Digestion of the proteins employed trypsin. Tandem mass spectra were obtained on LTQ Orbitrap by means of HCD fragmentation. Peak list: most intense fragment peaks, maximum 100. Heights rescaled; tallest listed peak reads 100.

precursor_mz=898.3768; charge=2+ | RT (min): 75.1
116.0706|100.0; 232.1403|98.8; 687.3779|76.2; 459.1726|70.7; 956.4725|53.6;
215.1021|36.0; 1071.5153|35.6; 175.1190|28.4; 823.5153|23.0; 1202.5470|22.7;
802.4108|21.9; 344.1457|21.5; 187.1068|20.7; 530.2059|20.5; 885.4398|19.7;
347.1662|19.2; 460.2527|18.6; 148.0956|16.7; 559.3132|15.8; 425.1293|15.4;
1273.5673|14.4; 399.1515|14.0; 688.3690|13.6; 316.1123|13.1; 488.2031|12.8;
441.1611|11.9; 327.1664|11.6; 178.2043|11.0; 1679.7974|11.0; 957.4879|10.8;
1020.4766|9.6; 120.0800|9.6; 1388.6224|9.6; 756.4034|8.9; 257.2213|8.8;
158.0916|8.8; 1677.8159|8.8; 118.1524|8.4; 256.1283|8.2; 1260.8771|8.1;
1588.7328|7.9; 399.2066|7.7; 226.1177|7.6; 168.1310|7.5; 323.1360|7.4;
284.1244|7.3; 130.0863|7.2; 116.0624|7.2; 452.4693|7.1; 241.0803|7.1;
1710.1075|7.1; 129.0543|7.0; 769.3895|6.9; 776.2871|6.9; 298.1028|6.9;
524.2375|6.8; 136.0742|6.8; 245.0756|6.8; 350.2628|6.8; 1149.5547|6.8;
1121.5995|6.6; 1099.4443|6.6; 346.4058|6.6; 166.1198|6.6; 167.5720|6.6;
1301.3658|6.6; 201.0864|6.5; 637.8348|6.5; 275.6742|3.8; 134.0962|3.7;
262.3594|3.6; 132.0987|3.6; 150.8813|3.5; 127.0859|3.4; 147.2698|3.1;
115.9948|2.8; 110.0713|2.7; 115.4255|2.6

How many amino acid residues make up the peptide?
Residue count: 17.

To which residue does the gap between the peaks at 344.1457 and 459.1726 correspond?
Difference 115.0269, in line with aspartate (D) (residue mass 115.0269).

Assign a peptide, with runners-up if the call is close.
(+28.03)-DAEDAMDAM(+15.99)DGAVLDGR
Certainty: probable, 90%
Alternatives: none

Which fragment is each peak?
116.07 [a1], 232.14 [y2], 687.38 [y7], 459.17 [b4], 956.47 [y10-CH4SO], 215.10 [b2], 175.12 [y1], 1202.55 [y12-CH4SO], 802.41 [y8], 344.15 [b3], 187.11 [a2], 530.21 [b5], 885.44 [y9-CH4SO], 347.17 [y3], 460.25 [y4], 559.31 [y5], 316.11 [int(AED)], 441.16 [b4-H2O], 1020.48 [y10], 158.09 [y1-NH3], 776.29 [b7], 298.10 [int(AED-H2O)], 245.08 [int(ED)], 201.09 [int(AE)]